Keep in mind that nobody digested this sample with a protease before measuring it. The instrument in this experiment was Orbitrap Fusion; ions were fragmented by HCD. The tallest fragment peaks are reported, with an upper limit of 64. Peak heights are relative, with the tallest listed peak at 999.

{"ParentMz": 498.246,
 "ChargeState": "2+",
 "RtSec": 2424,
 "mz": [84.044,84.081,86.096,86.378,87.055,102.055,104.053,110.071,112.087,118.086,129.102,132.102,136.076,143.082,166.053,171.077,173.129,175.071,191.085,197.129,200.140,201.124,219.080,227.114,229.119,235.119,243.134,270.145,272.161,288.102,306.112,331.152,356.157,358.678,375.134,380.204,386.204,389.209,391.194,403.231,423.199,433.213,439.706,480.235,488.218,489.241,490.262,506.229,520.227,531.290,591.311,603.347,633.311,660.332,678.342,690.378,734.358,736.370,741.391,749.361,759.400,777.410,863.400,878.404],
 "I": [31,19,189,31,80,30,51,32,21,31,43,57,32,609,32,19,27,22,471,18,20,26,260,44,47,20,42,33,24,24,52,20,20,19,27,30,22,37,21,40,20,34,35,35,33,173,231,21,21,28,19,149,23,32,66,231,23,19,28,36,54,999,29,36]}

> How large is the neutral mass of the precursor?
By the relation M = (m/z − 1.00728) × 2, M is 994.477 Da.

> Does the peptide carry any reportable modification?
None to report.

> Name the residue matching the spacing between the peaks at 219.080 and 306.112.
The separation is 87.032, consistent with serine (S) at residue mass 87.032.

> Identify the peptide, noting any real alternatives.
1) SMSSLSREV, probability 99%

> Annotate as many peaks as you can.
y7	777.410
a2	191.085
b2	219.080
y4	490.262
y6	690.378
immonium L/I	86.096
precursor-H2O²⁺	489.241
y5	603.347
y7-H2O	759.400
b3	306.112
immonium M	104.053
y2-H2O	229.119
y3	403.231
y7²⁺	389.209
b7	749.361
b8	878.404
b8²⁺	439.706
b5-H2O	488.218
y1	118.086
immonium E-H2O	84.044
y7-H2O²⁺	380.204
immonium E	102.055
b4-H2O	375.134
SL-CO internal	173.129
SL internal	201.124
b3-H2O	288.102
y3-NH3	386.204
SS internal	175.071
b5	506.229
immonium R-NH3	112.087

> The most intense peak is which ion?
m/z 777.410 is identified as y7, representing the last 7 residues (SSLSREV), charge 1+.